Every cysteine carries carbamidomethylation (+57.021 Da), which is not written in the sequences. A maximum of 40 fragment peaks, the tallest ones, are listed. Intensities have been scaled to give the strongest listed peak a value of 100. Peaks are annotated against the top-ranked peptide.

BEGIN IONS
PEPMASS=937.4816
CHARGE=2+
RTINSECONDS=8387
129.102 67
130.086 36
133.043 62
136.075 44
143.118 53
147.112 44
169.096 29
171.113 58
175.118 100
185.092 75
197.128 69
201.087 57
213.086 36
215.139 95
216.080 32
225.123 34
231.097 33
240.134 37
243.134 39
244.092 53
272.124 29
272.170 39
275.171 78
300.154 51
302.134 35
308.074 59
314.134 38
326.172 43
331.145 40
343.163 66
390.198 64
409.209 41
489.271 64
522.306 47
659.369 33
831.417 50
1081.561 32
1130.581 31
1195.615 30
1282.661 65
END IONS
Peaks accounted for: a2 = 215.14, y3 = 275.17, y1-H2O = 129.10, int(AVGD) = 343.16, y14-H2O = 1282.66, y4 = 390.20, y5 = 489.27, int(GDA) = 244.09, int(EAV) = 300.15, y9 = 831.42, y1 = 147.11, b3-H2O = 326.17, b2 = 243.13, y1-NH3 = 130.09, int(TEA) = 302.13, b2-H2O = 225.12, y7 = 659.37, int(VGD) = 272.12
Call: ELTTEAVEAVGDAVVDGAK (0.90)
Formula: C79H132N20O32 | Theoretical neutral mass: 1872.9317 Da | Explained intensity: 48% | Backbone bonds with an ion: 7 of 18 | Protein's organism: Chlamydomonas reinhardtii | Observed mass: 1872.949 Da

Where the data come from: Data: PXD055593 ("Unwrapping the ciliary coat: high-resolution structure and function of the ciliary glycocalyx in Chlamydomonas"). Sampled organism(s): Chlamydomonas reinhardtii. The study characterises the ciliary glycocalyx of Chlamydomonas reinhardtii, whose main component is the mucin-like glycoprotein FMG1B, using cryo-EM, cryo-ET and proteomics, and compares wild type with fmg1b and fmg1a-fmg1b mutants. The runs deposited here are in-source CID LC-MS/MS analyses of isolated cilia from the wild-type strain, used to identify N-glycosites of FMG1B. Conditions of this sample: strain: M32; genotype: wild type; material: isolated cilia. The digestion used trypsin. Spectra from Q Exactive HF, fragmentation method HCD.